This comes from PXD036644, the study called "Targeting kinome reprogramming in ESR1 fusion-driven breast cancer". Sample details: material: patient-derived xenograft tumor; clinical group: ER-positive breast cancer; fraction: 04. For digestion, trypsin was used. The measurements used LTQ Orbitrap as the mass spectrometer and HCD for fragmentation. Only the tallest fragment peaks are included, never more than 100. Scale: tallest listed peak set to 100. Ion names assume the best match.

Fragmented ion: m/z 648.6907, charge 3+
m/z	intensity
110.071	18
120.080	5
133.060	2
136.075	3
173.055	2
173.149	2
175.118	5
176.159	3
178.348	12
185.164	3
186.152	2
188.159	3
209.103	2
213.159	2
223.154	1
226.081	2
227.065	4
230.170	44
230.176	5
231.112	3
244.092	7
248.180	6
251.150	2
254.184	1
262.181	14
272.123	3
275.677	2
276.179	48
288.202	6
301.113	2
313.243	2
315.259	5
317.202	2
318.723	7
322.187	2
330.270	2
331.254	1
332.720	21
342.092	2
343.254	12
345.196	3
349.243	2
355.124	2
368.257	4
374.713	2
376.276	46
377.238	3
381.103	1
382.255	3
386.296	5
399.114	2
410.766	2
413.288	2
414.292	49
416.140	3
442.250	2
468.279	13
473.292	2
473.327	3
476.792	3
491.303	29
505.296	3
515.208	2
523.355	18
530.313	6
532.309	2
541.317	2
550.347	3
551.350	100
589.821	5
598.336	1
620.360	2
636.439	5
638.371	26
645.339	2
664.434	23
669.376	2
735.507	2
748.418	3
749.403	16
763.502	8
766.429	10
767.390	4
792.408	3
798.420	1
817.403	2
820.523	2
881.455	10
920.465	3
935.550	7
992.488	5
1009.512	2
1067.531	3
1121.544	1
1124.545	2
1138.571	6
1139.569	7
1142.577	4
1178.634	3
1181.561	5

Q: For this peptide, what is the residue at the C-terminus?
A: K, lysine.

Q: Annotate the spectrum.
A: {"y1": 376.276, "y2": 491.303, "y3": 638.371, "y4": 766.429, "y5": 881.455, "y6": 1009.512, "y7": 1124.545, "y8": 1181.561, "b1": 343.254, "b2": 414.292, "b3": 551.350, "b3^2": 276.179, "b4": 664.434, "b4^2": 332.720, "b5": 763.502, "b5^2": 382.255, "b6": 820.523, "b6^2": 410.766, "b7": 935.550, "b7^2": 468.279, "b8^2": 532.309, "b9": 1178.634, "b9^2": 589.821, "y2-H2O": 473.292, "y3-H2O": 620.360, "y4-H2O": 748.418, "y4-NH3": 749.403, "y4-H2O^2": 374.713, "y6-NH3": 992.488, "y12-H2O^2": 792.408, "b10-NH3^2": 645.339, "a1": 315.259, "a2": 386.296, "a3": 523.355, "a4": 636.439, "a5": 735.507, "int GD": 173.055, "int LV-CO": 185.164, "int AH": 209.103, "int LV": 213.159, "int HL-CO": 223.154, "int DQ": 244.092, "int HL": 251.150, "int VGD": 272.123, "int GDQ": 301.113, "int AHL": 322.187, "int GDQD": 416.140, "Imm-H": 110.071, "Imm-F": 120.080, "cleaved tag": 230.170}

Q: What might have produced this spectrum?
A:
1. (tmt)-LAHLVGDQDQFDK(tmt)	99%

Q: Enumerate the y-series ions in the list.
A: y1, y2, y3, y4, y5, y6, y7 and y8.

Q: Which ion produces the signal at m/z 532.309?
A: The signal at m/z 532.309 is annotated b8^2: the first 8 residues (LAHLVGDQ), charge 2+.

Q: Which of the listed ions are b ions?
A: b1, b2, b3, b4, b5, b6, b7, b8 and b9.